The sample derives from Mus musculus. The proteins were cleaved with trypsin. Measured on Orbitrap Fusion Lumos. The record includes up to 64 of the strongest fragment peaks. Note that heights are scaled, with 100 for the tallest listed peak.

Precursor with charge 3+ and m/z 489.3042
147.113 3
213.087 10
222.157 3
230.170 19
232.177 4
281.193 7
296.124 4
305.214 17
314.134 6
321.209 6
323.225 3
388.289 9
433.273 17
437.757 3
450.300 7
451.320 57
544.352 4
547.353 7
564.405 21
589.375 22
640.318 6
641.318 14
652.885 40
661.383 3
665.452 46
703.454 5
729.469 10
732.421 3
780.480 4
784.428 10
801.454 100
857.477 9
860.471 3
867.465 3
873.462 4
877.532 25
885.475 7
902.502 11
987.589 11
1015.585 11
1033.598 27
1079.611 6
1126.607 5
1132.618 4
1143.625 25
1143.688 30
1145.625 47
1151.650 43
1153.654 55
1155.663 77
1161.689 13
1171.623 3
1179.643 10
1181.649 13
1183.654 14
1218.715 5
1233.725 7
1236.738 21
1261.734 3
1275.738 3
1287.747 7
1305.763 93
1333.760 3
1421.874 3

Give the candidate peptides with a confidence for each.
(+304.21)-QRPDTLK(+304.21)
Confidence: confident
Other possibilities: none found

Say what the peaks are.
[(296.12, "int. PDT-18"), (305.21, "cleaved tag"), (314.13, "int. PDT"), (433.27, "b1"), (451.32, "y1"), (564.41, "y2"), (589.38, "b2"), (665.45, "y3"), (780.48, "y4"), (784.43, "b4-17"), (801.45, "b4"), (877.53, "y5"), (885.48, "b5-17"), (902.50, "b5"), (987.59, "a6"), (1015.59, "b6")]

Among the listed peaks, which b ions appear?
b1, b2, b4, b5 and b6.